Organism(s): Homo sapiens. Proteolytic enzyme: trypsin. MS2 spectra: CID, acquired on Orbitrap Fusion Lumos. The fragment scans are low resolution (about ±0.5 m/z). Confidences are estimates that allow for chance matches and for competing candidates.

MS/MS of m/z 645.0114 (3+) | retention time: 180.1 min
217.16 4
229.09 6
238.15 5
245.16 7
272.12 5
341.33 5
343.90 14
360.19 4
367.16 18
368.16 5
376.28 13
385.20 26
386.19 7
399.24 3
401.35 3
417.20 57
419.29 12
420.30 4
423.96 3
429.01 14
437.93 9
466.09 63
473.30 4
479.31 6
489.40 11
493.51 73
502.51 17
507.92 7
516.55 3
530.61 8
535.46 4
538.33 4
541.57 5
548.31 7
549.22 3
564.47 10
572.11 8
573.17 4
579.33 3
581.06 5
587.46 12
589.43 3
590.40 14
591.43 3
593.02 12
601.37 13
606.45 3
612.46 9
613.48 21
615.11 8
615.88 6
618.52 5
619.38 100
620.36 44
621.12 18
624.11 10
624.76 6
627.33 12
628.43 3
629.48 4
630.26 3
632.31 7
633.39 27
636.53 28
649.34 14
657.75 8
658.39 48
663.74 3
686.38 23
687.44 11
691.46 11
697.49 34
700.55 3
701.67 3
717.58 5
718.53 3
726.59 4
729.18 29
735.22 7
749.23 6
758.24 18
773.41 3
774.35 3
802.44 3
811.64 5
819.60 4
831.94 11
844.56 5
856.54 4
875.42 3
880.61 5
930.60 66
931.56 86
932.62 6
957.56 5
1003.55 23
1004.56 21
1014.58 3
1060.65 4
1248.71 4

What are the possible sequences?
{"(tmt)-GGGFAPGTEPFPGLFPR": "confident"}

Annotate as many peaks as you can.
y2 at 272.12, y6(2+) at 343.90, y7(2+) at 417.20, y3 at 419.29, y3 M+1 at 420.30, b8-H2O(2+) at 429.01, b8(2+) at 437.93, y8(2+) at 466.09, b9-H2O(2+) at 493.51, b9(2+) at 502.51, y9(2+) at 530.61, b4 at 548.31, b4 M+1 at 549.22, y5 at 589.43, b5-H2O at 601.37, b5 at 619.38, b5 M+1 at 620.36, y6 at 686.38, y6 M+1 at 687.44, b14(2+) or y14-H2O(2+) at 758.24, b7 at 773.41, y8 at 930.60, b9 at 1003.55